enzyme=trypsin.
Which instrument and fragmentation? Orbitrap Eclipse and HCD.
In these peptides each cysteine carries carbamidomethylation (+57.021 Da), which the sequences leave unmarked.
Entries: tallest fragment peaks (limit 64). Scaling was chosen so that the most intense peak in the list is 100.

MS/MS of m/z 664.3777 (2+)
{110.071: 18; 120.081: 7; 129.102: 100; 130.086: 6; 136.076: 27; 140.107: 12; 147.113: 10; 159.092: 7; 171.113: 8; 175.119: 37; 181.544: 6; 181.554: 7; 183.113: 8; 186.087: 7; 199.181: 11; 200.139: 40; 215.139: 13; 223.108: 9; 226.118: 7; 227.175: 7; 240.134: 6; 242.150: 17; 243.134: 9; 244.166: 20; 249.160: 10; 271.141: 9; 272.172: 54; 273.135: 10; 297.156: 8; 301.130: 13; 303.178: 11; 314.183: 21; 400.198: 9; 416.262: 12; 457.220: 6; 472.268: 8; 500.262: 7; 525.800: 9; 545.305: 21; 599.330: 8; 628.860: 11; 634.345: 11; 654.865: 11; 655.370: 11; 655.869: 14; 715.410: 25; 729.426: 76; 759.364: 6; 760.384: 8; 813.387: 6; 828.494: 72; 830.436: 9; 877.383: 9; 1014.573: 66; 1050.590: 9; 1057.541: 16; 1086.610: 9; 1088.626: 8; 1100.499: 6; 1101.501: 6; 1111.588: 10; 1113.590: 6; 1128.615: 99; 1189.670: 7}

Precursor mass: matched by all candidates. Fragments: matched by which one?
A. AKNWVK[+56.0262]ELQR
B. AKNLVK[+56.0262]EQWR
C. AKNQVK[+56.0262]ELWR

A.

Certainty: 0.90
Ion assignments:
* 159.092 = Imm-W
* 175.119 = y1+
* 183.113 = b2-NH3+
* 200.139 = b2+
* 215.139 = int EL-CO
* 242.150 = int LQ
* 243.134 = int EL
* 273.135 = int NW-CO
* 297.156 = b3-NH3+
* 301.130 = int NW
* 303.178 = y2+
* 314.183 = b3+
* 400.198 = int NWV
* 416.262 = y3+
* 472.268 = a4+
* 500.262 = b4+
* 545.305 = y4+
* 599.330 = b5+
* 628.860 = y9++
* 655.370 = precursor-H2O++
* 655.869 = precursor-NH3++
* 729.426 = y5+
* 828.494 = y6+
* 1014.573 = y7+
* 1111.588 = y8-NH3+
* 1128.615 = y8+